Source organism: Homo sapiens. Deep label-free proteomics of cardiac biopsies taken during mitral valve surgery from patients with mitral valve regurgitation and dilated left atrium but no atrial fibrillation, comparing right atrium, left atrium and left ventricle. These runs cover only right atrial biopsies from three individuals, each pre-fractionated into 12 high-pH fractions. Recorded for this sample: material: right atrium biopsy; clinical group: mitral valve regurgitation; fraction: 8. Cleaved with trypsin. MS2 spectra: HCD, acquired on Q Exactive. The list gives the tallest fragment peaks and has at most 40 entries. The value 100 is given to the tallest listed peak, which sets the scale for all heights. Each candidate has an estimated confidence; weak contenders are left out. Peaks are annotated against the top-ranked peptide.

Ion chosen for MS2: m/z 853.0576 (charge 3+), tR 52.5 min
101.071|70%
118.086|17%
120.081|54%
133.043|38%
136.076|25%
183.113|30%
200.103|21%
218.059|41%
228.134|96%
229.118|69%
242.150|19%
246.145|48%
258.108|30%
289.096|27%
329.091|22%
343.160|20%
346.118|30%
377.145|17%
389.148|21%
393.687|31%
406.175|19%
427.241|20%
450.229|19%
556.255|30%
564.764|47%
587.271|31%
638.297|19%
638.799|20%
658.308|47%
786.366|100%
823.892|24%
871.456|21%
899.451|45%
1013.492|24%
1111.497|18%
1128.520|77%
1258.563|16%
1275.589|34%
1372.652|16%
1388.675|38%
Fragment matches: 786.366 = b7 | 228.134 = y2-H2O | 1128.520 = b10 | 101.071 = a1 | 229.118 = y2-NH3 | 120.081 = imm. F | 246.145 = y2 | 658.308 = b6 | 564.764 = b10²⁺ | 899.451 = b8 | 218.059 = int. GC[+57.0215] | 1388.675 = b12 | 133.043 = imm. C(cam) | 1275.589 = b11 | 393.687 = b7²⁺ | 587.271 = b5 | 258.108 = int. QE | 346.118 = int. QGC[+57.0215] | 556.255 = b10-NH3²⁺ | 289.096 = int. C[+57.0215]Q | 136.076 = imm. Y | 1013.492 = b9 | 200.103 = int. AQ | 871.456 = a8 | 389.148 = y3-NH3 | 343.160 = int. LND | 427.241 = b4 | 638.799 = b11²⁺ M+1 | 450.229 = b8²⁺ | 406.175 = y3 | 638.297 = b11²⁺ | 242.150 = int. QL | 1111.497 = b10-NH3 | 118.086 = y1 | 377.145 = int. NDF | 1258.563 = b11-NH3
Peptide call: QRAAC[+57.0215]AQLNDFLQEYGTQGC[+57.0215]QV
Confidence: 98%
Mods: carbamidomethylation on C5 and carbamidomethylation on C20 | Formula: C106H165N33O37S2 | Monoisotopic mass: 2556.1486 Da | Precursor mass error: +0.9 ppm | Explained intensity: 93% | Bonds covered: 12 of 21 | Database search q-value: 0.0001 | Observed mass: 2556.151 Da